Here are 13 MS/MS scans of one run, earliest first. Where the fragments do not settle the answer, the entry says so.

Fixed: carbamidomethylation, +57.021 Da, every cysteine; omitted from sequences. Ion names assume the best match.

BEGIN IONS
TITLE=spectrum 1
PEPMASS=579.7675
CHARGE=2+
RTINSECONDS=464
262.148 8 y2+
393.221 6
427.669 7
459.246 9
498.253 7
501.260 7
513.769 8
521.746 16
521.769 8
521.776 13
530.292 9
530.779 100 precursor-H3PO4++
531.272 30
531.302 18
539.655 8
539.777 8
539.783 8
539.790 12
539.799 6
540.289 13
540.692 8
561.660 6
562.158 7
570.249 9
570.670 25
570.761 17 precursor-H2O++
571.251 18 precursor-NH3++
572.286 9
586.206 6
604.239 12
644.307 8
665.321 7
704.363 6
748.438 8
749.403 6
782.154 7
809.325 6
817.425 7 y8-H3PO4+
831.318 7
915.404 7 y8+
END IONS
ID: SRS[+79.9663]TNTAVSR (prob. 25%); else SRSTNT[+79.9663]AVSR (prob. 15%); else SRST[+79.9663]NTAVSR (prob. 10%); else SRSTNTAVS[+79.9663]R (prob. 5%)

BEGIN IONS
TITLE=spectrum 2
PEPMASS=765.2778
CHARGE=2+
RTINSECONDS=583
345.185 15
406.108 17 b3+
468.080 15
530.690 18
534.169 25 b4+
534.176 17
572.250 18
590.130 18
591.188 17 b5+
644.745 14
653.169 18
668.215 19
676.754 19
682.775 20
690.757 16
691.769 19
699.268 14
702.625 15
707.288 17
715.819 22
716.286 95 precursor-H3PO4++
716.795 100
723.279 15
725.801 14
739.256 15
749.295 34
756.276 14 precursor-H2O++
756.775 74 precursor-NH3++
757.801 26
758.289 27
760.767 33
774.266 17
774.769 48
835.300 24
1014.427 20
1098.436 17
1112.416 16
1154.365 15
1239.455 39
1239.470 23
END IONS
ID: T[+79.9663]HSQGGYGS[+79.9663]QGYK (prob. 25%); else T[+79.9663]HSQGGY[+79.9663]GSQGYK (prob. 15%); else THS[+79.9663]QGGY[+79.9663]GSQGYK (prob. 10%); else THS[+79.9663]QGGYGS[+79.9663]QGYK (prob. 10%)

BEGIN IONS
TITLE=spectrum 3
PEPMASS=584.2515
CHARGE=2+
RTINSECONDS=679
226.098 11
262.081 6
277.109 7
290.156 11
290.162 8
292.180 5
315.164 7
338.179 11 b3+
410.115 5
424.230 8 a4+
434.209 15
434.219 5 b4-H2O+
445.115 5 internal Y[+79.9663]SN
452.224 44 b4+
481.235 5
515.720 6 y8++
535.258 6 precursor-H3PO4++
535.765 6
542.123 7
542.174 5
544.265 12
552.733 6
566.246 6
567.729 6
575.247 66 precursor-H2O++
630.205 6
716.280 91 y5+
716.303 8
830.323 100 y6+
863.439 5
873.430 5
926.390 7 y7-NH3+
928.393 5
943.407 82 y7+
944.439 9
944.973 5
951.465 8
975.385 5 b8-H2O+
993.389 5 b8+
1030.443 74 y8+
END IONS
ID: HSINPY[+79.9663]SNR (prob. 99%)
PTMs: phosphorylation on Y6
Theoretical neutral mass: 1166.4870 Da
Error: +1.2 ppm
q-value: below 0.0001
Protein match: DNA fragmentation factor subunit beta (DFFB, O76075)
Organism: Homo sapiens
Residues the ladder does not order: P5-N8

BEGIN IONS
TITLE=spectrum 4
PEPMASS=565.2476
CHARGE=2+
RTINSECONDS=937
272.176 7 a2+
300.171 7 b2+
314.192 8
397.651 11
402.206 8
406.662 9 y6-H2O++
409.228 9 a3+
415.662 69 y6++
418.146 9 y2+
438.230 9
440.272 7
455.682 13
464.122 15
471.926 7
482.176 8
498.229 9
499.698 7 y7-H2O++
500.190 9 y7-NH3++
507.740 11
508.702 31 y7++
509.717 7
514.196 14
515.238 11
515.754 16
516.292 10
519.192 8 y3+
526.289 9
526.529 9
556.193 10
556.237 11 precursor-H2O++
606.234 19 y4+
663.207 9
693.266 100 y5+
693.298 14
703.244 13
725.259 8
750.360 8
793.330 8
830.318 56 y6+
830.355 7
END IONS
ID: IWHSSTY[+79.9663]R (prob. 99%)
PTMs: phosphorylation on Y7
Theoretical neutral mass: 1128.4754 Da
Error: +4.7 ppm
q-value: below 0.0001
Protein match: Coatomer subunit beta' (COPB2, P35606)
Organism: Homo sapiens
Residues the ladder does not order: Y7-R8

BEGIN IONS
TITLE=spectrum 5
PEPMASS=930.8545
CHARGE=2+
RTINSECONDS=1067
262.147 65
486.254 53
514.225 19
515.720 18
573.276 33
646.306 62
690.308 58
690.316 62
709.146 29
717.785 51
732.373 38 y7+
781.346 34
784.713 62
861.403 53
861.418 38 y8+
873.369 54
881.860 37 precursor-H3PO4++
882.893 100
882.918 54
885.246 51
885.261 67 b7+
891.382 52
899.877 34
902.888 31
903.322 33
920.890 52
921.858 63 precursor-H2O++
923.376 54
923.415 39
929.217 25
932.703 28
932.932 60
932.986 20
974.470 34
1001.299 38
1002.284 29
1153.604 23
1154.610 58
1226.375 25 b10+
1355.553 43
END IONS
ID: RSDDS[+79.9663]DEDEPCAISGK (prob. 70%); else RS[+79.9663]DDSDEDEPCAISGK (prob. 20%)
Protein match: Rho GTPase-activating protein 7 (DLC1, Q96QB1)
Organism: Homo sapiens

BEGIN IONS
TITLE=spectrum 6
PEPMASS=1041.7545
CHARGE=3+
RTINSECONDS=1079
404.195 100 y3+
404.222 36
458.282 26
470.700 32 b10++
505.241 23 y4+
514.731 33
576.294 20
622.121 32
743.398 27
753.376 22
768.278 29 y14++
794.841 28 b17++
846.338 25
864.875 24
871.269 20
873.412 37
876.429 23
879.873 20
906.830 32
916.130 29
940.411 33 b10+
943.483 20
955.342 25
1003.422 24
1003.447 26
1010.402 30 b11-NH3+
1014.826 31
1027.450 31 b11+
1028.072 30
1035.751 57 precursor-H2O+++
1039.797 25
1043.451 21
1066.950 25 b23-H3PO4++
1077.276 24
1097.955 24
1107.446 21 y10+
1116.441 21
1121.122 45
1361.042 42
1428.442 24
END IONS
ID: HSSNSSSGPVSSSSATQSS[+79.9663]SSDVDSDATPCK (prob. 20%); else HSSNSSSGPVSSSSATQSSS[+79.9663]SDVDSDATPCK (prob. 10%); else HSSNSSSGPVSSSSATQS[+79.9663]SSSDVDSDATPCK (prob. 10%); else HSSNSSSGPVSSSSATQSSSS[+79.9663]DVDSDATPCK (prob. 10%)

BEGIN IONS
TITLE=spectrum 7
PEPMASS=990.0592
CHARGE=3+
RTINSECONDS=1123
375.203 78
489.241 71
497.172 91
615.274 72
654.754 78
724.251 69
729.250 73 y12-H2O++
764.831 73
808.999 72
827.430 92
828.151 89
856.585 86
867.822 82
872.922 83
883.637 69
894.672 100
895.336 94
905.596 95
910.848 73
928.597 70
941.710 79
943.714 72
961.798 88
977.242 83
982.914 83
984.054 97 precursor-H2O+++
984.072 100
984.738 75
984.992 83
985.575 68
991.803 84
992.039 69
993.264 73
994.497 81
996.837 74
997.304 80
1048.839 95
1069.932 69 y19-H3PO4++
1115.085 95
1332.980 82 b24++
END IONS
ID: SSLSNNECGSLDKTSPEM[+15.9949]SNS[+79.9663]NNDER (prob. 20%); else SSLSNNECGSLDKTSPEM[+15.9949]S[+79.9663]NSNNDER (prob. 15%); else SSLSNNECGSLDKTS[+79.9663]PEM[+15.9949]SNSNNDER (prob. 15%)

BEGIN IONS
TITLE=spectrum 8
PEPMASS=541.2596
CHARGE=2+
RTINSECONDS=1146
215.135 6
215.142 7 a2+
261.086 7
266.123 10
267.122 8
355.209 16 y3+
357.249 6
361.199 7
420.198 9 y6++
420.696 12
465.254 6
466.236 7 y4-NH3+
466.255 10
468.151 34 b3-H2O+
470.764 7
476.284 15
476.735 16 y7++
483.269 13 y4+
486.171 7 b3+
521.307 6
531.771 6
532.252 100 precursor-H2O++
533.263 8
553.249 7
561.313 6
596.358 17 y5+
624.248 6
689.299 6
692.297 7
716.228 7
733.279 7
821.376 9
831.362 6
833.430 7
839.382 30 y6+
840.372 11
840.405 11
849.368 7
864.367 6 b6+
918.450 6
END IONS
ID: ELY[+79.9663]IQHAK (prob. 99%)
PTMs: phosphorylation on Y3
Theoretical neutral mass: 1080.5005 Da
Error: +3.8 ppm
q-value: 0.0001
Protein match: Transcription factor A, mitochondrial (TFAM, Q00059)
Organism: Homo sapiens
Residues the ladder does not order: A7-K8

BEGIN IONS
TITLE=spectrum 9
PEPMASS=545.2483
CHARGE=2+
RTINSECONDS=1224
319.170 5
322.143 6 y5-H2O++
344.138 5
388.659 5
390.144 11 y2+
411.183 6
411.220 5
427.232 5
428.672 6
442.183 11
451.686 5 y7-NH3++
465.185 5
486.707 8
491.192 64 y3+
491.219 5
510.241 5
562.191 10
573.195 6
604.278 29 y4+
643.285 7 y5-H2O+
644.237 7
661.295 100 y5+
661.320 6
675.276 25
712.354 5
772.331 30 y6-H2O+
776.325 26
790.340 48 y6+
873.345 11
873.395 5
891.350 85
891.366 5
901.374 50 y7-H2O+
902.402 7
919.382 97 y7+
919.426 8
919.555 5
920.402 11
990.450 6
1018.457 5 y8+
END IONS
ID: AVEEGLTY[+79.9663]K (prob. 99%)
PTMs: phosphorylation on Y8
Theoretical neutral mass: 1088.4791 Da
Error: +2.7 ppm
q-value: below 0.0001
Protein match: RRP12-like protein (RRP12, Q5JTH9)
Organism: Homo sapiens
Residues the ladder does not order: Y8-K9

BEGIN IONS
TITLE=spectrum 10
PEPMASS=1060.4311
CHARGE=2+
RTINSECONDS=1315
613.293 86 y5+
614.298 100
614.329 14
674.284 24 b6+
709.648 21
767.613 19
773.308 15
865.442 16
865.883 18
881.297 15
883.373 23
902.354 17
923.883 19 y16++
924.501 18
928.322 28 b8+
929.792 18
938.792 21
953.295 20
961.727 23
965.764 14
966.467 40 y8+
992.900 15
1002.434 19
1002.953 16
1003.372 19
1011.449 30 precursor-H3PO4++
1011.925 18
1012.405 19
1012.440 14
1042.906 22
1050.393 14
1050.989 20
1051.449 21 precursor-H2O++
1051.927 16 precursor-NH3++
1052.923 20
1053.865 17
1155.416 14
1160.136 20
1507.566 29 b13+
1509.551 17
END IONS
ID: CLPTSDSS[+79.9663]PEPQQPPEDR (prob. 65%); else CLPTSDS[+79.9663]SPEPQQPPEDR (prob. 25%)
Protein match: Centrosomal protein of 131 kDa (CEP131, Q9UPN4)
Organism: Homo sapiens

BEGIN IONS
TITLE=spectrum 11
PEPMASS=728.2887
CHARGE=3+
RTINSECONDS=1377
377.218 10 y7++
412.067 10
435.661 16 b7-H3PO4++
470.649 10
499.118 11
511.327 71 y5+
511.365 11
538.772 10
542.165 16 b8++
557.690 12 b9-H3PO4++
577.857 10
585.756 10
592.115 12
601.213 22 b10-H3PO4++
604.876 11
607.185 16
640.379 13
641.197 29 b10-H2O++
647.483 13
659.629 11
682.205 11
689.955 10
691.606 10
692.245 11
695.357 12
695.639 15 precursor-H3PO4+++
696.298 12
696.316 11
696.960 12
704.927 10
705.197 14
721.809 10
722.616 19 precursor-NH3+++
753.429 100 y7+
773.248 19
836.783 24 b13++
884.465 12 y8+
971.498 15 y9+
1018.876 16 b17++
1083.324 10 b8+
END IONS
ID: Y[+79.9663]RSQS[+79.9663]GEDESMNQPGPIK (prob. 35%); else Y[+79.9663]RS[+79.9663]QSGEDESMNQPGPIK (prob. 30%); else YRS[+79.9663]QS[+79.9663]GEDESMNQPGPIK (prob. 25%)
Protein match: Peroxisomal ATPase PEX1 (PEX1, O43933)
Organism: Homo sapiens

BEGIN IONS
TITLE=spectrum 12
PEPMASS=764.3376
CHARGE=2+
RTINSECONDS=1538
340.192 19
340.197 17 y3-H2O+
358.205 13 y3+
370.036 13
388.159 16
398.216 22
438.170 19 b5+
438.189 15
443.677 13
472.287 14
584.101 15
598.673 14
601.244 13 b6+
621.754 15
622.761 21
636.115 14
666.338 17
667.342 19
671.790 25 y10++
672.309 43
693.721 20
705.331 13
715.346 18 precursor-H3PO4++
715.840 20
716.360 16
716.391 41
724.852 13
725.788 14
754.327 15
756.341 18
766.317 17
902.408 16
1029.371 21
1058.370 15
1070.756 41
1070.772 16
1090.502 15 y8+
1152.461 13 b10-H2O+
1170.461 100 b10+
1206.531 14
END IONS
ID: GGAHDYY[+79.9663]NVLPNK (prob. 80%); else GGAHDY[+79.9663]YNVLPNK (prob. 10%)
Protein match: Xaa-Arg dipeptidase (PM20D2, Q8IYS1)
Organism: Homo sapiens

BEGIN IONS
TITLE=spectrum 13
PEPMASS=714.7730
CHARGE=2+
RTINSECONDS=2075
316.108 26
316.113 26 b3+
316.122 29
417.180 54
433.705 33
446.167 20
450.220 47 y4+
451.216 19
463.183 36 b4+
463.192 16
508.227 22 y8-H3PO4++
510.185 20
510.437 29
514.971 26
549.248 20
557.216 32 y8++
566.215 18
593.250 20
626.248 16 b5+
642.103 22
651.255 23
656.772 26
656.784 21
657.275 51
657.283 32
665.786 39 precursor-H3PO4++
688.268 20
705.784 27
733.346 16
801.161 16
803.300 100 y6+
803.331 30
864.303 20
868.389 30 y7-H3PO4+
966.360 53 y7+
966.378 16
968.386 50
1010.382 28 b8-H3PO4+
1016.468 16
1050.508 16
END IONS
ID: EDAFYS[+79.9663]WESSK (prob. 80%); else EDAFYSWES[+79.9663]SK (prob. 10%); else EDAFYSWESS[+79.9663]K (prob. 5%)
Protein match: Eukaryotic translation initiation factor 4 gamma 1 (EIF4G1, Q04637)
Organism: Homo sapiens

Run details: Species: Homo sapiens. Sample details: strain: HEK293T; material: cell lysate; extract: TiO2 phosphopeptide enrichment. Protein cleavage by trypsin.